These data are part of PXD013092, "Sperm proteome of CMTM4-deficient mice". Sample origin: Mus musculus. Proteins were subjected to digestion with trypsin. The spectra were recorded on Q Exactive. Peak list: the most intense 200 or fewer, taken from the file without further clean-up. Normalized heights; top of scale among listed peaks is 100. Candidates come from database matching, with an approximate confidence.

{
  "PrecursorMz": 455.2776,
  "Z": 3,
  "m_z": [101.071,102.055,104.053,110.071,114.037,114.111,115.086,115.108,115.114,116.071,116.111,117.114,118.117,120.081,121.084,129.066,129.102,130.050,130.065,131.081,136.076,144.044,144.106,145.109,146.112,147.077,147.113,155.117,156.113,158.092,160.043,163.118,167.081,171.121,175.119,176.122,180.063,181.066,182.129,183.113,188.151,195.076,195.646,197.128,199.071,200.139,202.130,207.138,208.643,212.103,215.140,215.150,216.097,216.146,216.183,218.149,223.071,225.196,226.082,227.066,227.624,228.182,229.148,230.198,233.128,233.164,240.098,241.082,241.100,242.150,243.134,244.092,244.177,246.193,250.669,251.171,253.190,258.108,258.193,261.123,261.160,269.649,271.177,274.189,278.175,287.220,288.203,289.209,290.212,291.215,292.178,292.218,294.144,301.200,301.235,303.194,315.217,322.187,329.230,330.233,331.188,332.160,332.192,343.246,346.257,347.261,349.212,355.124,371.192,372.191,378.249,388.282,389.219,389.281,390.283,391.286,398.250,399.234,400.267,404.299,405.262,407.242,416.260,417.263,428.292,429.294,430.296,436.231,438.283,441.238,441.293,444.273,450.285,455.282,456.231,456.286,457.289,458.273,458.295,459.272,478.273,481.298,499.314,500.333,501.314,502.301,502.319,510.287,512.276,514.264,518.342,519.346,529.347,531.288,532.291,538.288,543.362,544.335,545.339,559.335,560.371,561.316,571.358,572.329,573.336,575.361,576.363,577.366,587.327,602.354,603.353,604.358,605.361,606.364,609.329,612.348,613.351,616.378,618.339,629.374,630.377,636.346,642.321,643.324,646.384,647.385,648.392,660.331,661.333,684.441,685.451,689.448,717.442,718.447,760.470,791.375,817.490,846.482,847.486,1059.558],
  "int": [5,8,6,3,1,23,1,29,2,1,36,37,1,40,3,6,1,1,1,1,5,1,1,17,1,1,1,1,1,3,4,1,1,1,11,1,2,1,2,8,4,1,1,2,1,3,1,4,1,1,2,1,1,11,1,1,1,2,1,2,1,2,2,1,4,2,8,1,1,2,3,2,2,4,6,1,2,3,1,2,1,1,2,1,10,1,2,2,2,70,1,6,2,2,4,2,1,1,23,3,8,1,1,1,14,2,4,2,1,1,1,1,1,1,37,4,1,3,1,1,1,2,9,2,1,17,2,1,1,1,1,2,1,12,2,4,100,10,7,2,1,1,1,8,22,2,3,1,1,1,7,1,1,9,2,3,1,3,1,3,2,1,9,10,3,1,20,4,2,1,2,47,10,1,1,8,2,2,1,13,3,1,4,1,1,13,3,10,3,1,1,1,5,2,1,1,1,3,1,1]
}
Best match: (+144.10)-ALQFLEQVK(+144.10)
Confidence in the match: confident
Monoisotopic mass: 1362.8115 Da
Matched intensity: 67%
Cleavages seen: 8 of 8
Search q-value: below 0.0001
From protein: T-complex protein 1 subunit zeta (Cct6a, P80317)
Residues: 130-138
Species: Mus musculus
Residues the ladder does not order: none
Annotated peaks: 291.215 y1+, 390.283 y2+, 195.646 y2++, 518.342 y3+, 647.385 y4+, 760.470 y5+, 216.146 b1+, 329.230 b2+, 457.289 b3+, 604.358 b4+, 717.442 b5+, 846.482 b6+, 274.189 y1-NH3+, 500.333 y3-H2O+, 501.314 y3-NH3+, 629.374 y4-H2O+, 587.327 b4-NH3+, 188.151 a1+, 301.235 a2+, 429.294 a3+, 576.363 a4+, 689.448 a5+, 215.140 internal LE-CO, 233.164 internal FL-CO, 240.098 internal EQ-H2O, 242.150 internal LQ, 243.134 internal LE, 258.108 internal EQ, 261.160 internal FL, 371.192 internal LEQ, 389.219 internal LQF, 502.301 internal LQFL, 101.071 imm. Q, 102.055 imm. E, 120.081 imm. F, 145.109 whole tag, 114.111 tag reporter, 115.108 tag reporter, 115.114 tag reporter, 116.111 tag reporter, 117.114 tag reporter, 118.117 tag reporter iso1, 121.084 imm. F iso1, 146.112 whole tag iso1, 241.100 internal EQ-H2O iso1, 292.218 y1+ iso1, 330.233 b2+ iso1, 391.286 y2+ iso1, 430.296 a3+ iso1, 458.295 b3+ iso1, 502.319 y3-NH3+ iso1, 519.346 y3+ iso1, 577.366 a4+ iso1, 605.361 b4+ iso1, 606.364 b4+ iso2, 630.377 y4-H2O+ iso1, 648.392 y4+ iso1, 718.447 b5+ iso1, 847.486 b6+ iso1